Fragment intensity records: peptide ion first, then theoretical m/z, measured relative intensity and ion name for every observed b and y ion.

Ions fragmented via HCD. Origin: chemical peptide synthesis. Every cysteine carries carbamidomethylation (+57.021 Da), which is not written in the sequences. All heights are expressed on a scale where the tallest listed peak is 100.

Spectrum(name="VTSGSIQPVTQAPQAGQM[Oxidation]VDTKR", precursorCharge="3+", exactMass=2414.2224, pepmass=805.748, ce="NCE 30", data={175.119: (9, "y1"), 201.123: (24, "b2"), 288.155: (1, "b3"), 303.214: (2, "y2"), 345.177: (8, "b4"), 404.262: (12, "y3"), 432.209: (7, "b5"), 447.229: (2, "y7 2+"), 475.740: (2, "y8 2+"), 511.258: (3, "y9 2+"), 519.289: (6, "y4"), 545.293: (7, "b6"), 575.288: (2, "y10 2+"), 623.814: (30, "y11 2+"), 659.333: (10, "y12 2+"), 673.352: (10, "b7"), 723.362: (3, "y13 2+"), 765.392: (5, "y6"), 770.404: (2, "b8"), 773.886: (17, "y14 2+"), 823.420: (4, "y15 2+"), 869.473: (1, "b9"), 871.946: (100, "y16 2+"), 893.451: (3, "y7"), 935.976: (13, "y17 2+"), 950.472: (12, "y8"), 992.518: (5, "y18 2+"), 1021.510: (8, "y9"), 1036.034: (3, "y19 2+"), 1064.544: (5, "y20 2+"), 1108.060: (12, "y21 2+"), 1149.568: (3, "y10"), 1158.584: (2, "y22 2+"), 1169.616: (2, "b12"), 1246.621: (44, "y11"), 1317.658: (9, "y12"), 1445.717: (3, "y13"), 1546.764: (4, "y14"), 1742.885: (2, "y16")})

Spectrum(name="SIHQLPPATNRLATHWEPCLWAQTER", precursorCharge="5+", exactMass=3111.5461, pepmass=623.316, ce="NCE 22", data={175.119: (4, "y1"), 201.123: (3, "b2"), 203.108: (2, "y3 2+"), 267.138: (8, "y4 2+"), 302.656: (11, "y5 2+"), 304.162: (4, "y2"), 395.696: (12, "y6 2+"), 405.209: (29, "y3"), 533.268: (61, "y4"), 579.325: (3, "b5"), 580.779: (8, "y9 2+"), 604.305: (91, "y5"), 608.660: (2, "b16 3+"), 651.674: (11, "b17 3+"), 684.025: (6, "b18 3+"), 737.369: (61, "b19 3+"), 775.064: (100, "b20 3+"), 790.384: (20, "y6"), 819.447: (3, "b15 2+"), 837.090: (17, "b21 3+"), 860.769: (11, "b22 3+"), 912.487: (2, "b16 2+"), 977.008: (9, "b17 2+"), 1162.092: (2, "b20 2+")})

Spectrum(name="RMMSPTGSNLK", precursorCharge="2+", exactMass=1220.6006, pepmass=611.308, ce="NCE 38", data={147.113: (51, "y1"), 260.197: (22, "y2"), 288.149: (8, "b2"), 352.665: (2, "b6 2+"), 374.240: (3, "y3"), 419.189: (11, "b3"), 424.691: (3, "b8 2+"), 461.272: (4, "y4"), 506.221: (40, "b4"), 518.293: (3, "y5"), 704.322: (23, "b6"), 761.343: (31, "b7"), 848.375: (44, "b8"), 962.418: (100, "b9"), 1075.502: (7, "b10")})

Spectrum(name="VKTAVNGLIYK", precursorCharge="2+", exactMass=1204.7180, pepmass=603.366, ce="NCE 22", data={147.113: (8, "y1"), 228.171: (42, "b2"), 310.176: (7, "y2"), 400.255: (5, "b4"), 499.324: (7, "b5"), 553.832: (20, "y10 2+"), 707.409: (9, "y6"), 806.477: (8, "y7"), 877.514: (16, "y8"), 896.556: (7, "b9"), 978.562: (100, "y9")})

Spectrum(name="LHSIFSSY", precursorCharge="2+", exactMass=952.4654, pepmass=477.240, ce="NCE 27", data={182.081: (100, "y1"), 251.150: (20, "b2"), 269.113: (45, "y2"), 299.671: (1, "b5 2+"), 338.182: (14, "b3"), 343.187: (1, "b6 2+"), 356.145: (5, "y3"), 386.703: (1, "b7 2+"), 451.266: (13, "b4"), 598.335: (25, "b5"), 685.367: (16, "b6"), 772.399: (16, "b7")})

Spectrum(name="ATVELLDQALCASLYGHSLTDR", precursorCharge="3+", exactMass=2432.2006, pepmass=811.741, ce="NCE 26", data={173.092: (8, "b2"), 175.119: (8, "y1"), 272.160: (2, "b3"), 391.194: (1, "y3"), 401.203: (22, "b4"), 514.287: (15, "b5"), 574.788: (1, "y10 2+"), 591.310: (6, "y5"), 610.307: (4, "y11 2+"), 627.371: (5, "b6"), 690.322: (15, "y12 2+"), 728.369: (2, "y6"), 742.398: (5, "b7"), 746.864: (23, "y13 2+"), 782.383: (24, "y14 2+"), 785.390: (13, "y7"), 846.412: (24, "y15 2+"), 903.926: (100, "y16 2+"), 941.494: (2, "b9"), 948.453: (13, "y8"), 960.468: (94, "y17 2+"), 1017.010: (53, "y18 2+"), 1061.537: (2, "y9"), 1072.538: (6, "b20 2+"), 1081.531: (48, "y19 2+"), 1131.065: (21, "y20 2+"), 1148.569: (8, "y10"), 1219.607: (8, "y11"), 1379.637: (11, "y12"), 1492.721: (4, "y13")})

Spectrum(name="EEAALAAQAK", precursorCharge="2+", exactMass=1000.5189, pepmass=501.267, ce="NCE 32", data={147.113: (5, "y1"), 218.150: (13, "y2"), 259.092: (21, "b2"), 301.187: (6, "y6 2+"), 330.130: (10, "b3"), 336.706: (1, "y7 2+"), 346.208: (11, "y3"), 372.224: (1, "y8 2+"), 401.167: (4, "b4"), 417.246: (38, "y4"), 488.283: (100, "y5"), 514.251: (1, "b5"), 601.367: (69, "y6"), 672.404: (33, "y7"), 743.441: (42, "y8"), 872.484: (2, "y9")})